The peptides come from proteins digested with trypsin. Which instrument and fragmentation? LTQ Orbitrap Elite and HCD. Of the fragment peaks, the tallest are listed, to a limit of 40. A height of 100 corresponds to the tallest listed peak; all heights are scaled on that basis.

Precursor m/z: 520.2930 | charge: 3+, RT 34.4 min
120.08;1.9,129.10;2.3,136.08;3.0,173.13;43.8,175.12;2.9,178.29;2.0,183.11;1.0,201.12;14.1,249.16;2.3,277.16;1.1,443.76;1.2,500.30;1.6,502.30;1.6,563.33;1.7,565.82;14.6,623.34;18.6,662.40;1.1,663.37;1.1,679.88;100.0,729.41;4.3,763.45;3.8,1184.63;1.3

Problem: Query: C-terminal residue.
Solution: R, arginine.

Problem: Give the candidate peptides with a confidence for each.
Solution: TVLDMLIRDVVER
Estimated probability: 0.99

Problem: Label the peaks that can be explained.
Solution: 173.13 [a2] | 175.12 [y1] | 183.11 [b2-H2O] | 201.12 [b2] | 443.76 [y7++] | 500.30 [y8++] | 502.30 [y4] | 565.82 [y9++] | 623.34 [y10++] | 679.88 [y11++] | 729.41 [y12++]